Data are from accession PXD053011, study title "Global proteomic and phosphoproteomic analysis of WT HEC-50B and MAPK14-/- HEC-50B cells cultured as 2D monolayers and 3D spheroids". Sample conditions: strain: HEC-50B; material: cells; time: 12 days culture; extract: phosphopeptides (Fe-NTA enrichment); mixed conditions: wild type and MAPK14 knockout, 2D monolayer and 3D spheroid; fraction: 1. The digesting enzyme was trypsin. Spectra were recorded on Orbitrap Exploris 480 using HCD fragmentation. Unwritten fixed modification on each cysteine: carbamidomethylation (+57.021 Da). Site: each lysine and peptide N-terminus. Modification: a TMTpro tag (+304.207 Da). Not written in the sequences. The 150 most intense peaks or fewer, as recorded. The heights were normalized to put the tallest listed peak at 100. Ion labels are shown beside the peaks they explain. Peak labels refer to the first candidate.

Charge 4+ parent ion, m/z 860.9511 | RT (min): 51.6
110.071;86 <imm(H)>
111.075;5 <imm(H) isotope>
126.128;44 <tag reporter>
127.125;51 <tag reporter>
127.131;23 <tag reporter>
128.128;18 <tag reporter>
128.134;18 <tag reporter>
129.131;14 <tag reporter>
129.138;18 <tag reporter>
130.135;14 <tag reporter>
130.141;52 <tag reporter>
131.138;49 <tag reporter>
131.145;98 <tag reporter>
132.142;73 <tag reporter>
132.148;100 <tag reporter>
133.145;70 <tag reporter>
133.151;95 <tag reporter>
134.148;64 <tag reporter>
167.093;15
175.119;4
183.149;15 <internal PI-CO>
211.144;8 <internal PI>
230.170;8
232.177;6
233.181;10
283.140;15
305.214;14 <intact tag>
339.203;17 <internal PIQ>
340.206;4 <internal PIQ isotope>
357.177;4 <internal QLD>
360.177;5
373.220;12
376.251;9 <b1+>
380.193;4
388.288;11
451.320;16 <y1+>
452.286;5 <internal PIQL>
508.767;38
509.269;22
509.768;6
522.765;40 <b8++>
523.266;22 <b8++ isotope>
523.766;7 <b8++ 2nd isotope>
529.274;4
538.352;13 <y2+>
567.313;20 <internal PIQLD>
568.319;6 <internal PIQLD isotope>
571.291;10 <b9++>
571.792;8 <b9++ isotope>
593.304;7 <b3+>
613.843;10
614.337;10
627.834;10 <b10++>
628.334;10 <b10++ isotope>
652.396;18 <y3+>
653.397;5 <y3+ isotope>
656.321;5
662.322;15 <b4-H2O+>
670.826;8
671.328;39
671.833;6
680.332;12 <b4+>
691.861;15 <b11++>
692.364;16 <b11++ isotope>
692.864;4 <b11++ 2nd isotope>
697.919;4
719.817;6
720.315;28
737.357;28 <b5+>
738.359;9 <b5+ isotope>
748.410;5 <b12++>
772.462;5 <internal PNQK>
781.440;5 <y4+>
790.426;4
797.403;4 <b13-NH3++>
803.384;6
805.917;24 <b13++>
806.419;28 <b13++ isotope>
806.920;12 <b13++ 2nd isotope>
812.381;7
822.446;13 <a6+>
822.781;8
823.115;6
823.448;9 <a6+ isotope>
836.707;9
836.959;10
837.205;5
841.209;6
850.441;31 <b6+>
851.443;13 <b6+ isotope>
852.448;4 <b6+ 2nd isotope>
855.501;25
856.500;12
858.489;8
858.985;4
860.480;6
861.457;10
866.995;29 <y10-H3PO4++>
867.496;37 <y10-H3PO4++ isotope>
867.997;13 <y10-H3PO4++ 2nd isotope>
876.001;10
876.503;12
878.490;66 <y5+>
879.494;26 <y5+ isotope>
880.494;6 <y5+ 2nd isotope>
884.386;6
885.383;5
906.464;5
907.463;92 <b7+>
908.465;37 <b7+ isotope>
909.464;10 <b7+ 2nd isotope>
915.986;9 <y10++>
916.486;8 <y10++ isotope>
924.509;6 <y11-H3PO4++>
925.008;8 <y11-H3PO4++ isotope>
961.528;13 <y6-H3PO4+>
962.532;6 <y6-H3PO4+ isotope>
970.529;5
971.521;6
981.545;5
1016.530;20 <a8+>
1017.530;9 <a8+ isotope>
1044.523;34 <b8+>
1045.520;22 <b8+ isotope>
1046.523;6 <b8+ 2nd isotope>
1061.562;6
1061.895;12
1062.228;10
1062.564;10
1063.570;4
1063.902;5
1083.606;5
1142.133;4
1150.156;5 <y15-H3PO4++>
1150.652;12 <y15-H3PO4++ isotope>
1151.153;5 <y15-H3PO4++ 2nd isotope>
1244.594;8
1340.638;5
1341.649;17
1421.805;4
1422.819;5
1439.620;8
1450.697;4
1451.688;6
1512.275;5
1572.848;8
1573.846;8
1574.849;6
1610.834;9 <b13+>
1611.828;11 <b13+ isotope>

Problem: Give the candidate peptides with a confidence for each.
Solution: AGCSGLGHPIQLDPNQKT(+79.97)PENSK (confidence 0.99)

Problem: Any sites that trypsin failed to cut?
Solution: Missed cleavages: 1; C-terminal to K17.

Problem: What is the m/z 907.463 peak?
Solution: The ion b7+ gives the peak at m/z 907.463; it corresponds to the first 7 residues (AGCSGLG), charge 1+.

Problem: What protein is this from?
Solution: 2'-5'-oligoadenylate synthase 3 (OAS3, Q9Y6K5), residues 348 to 370.